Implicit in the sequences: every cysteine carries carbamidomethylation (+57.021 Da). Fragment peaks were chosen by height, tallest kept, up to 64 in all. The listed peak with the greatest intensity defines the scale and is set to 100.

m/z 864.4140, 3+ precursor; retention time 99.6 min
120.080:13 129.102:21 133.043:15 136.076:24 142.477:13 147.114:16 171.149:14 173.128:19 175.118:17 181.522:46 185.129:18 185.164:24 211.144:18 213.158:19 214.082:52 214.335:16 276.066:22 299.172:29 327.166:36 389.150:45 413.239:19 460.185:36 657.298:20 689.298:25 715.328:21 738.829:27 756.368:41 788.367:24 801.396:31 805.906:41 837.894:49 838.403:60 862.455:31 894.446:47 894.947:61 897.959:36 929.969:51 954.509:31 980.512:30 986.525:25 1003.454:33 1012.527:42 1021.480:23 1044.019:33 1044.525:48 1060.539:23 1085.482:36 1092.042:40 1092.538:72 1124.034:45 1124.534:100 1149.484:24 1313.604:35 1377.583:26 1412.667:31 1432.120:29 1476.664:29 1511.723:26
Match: GSSLCDLAIVVVDIM[Oxidation]HGM[Oxidation]EQQTR
Estimated probability: 90%
Modified residues: oxidation on M15 and oxidation on M18; Backbone bonds with an ion: 10 of 22; Protein match: Eukaryotic translation initiation factor 5B (TGME49_214270, S8GDQ5); Species: Toxoplasma gondii; Precursor neutral mass: 2590.220 Da
Fragment matches:
175.118 → y1
1149.484 → y9
1377.583 → y11
689.298 → y11++
1476.664 → y12
738.829 → y12++
788.367 → y13++
837.894 → y14++
894.446 → y15++
929.969 → y16++
1044.019 → y18++
1124.034 → y19++
657.298 → y11-CH4SO++
1412.667 → y12-CH4SO
1511.723 → y13-CH4SO
756.368 → y13-CH4SO++
805.906 → y14-CH4SO++
897.959 → y16-CH4SO++
214.082 → b3-H2O
327.166 → b4-H2O
1021.480 → b19-H2O++
1085.482 → b20-H2O++
389.150 → int LCD
413.239 → int DLAI
460.185 → int CDLA
133.043 → imm C(cam)
838.403 → y14++ isotope
894.947 → y15++ isotope
1044.525 → y18++ isotope
1124.534 → y19++ isotope

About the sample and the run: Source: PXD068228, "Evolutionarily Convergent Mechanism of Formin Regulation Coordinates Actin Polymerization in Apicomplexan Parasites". Organism: Toxoplasma gondii ME49. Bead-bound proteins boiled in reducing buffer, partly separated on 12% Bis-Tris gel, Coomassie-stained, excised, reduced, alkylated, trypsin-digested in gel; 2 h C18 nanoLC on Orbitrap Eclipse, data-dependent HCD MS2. Conditions of this sample: strain: ME49; extract: in-gel tryptic digest. Enzyme: trypsin. What were the spectra measured on? Orbitrap Eclipse.